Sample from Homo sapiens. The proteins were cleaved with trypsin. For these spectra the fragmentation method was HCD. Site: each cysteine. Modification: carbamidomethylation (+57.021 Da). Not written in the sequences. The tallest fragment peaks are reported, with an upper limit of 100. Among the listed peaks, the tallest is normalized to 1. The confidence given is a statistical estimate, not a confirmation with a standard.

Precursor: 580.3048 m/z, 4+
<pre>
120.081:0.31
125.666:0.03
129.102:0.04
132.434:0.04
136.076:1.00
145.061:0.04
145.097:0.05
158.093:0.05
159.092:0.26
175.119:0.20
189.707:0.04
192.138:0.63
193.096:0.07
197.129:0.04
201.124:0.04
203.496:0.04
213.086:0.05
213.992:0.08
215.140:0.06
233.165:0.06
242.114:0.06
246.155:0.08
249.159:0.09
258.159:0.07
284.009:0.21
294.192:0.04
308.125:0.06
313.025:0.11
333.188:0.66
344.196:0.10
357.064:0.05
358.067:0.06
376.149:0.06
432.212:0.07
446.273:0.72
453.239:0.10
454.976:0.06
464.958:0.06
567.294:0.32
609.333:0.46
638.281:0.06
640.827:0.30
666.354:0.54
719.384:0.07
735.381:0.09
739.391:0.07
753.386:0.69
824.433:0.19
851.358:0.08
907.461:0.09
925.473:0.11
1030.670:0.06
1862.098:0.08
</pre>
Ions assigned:
ion	m/z
y1 +R	175.12
y2 +A	246.16
y3 +S	333.19
y4 +L	446.27
y5 +Y	609.33
y6 +G	666.35
y7 +S	753.39
y8 +A	824.43
y9 +T	925.47
b6	719.38
b7 2+ +W	453.24
b9 2+ +VE	567.29
b10 2+ +F	640.83
y1-NH3	158.09
y7-H2O	735.38
y9-H2O	907.46
b12-NH3 2+	739.39
internal SG	145.06
internal IT-H2O	197.13
internal SL	201.12
internal IT	215.14
internal SGY	308.13
Imm-F	120.08
Imm-Y	136.08
Imm-W	159.09
ID: KRSM(ox)SLWVEFITASGYLSAR (confidence 99%)
Molecular formula: C104H164N28O30S
Share of listed intensity explained: 73%
Bonds covered: 13 of 19